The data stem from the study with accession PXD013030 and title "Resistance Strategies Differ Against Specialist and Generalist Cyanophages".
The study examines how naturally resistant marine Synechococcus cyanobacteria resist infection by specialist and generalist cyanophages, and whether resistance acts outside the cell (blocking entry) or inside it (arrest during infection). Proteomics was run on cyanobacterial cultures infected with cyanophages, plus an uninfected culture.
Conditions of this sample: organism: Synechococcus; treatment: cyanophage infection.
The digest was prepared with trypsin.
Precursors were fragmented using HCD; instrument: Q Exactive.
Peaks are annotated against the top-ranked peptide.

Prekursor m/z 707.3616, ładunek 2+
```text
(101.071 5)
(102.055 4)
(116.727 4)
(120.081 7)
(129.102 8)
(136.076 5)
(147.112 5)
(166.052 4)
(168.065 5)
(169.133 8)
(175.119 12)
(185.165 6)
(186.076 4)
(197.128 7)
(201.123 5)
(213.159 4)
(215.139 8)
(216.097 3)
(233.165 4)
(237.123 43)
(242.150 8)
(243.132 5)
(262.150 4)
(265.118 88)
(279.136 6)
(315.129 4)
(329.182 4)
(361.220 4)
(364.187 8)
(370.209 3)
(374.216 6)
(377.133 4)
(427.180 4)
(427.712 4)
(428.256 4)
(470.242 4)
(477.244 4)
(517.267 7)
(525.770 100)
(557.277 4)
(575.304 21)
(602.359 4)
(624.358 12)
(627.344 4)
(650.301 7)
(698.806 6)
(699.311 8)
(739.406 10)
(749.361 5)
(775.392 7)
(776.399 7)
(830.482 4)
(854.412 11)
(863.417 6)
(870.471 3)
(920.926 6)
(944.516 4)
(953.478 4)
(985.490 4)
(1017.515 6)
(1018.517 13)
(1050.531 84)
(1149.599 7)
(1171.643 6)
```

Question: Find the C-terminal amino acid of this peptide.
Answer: Arginine, symbol R.

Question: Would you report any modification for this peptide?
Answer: No reportable modification.

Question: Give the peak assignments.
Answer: y1 +R = 175.12 | y3 +AQ = 374.22 | y5 +HI = 624.36 | y7 +DD = 854.41 | y7(2+) = 427.71 | y8 +V = 953.48 | y8(2+) = 477.24 | y9 +P = 1050.53 | y9(2+) = 525.77 | y10 +V = 1149.60 | y10(2+) = 575.30 | b2 +TY = 265.12 | b3 +V = 364.19 | a2 = 237.12 | int. VP-CO = 169.13 | int. VP = 197.13 | int. PVDD = 427.18 | imm Q = 101.07 | imm Y = 136.08

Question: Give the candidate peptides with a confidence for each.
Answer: TYVPVDDHIAQR
Confidence in the match: 99%
Likely co-fragmented peptide: IQQVVNELRGEK [z=2] - y1 = 147.11 | b2 = 242.15 | b3 = 370.21 | y5 = 602.36 | y8 = 944.52 | y10 = 1171.64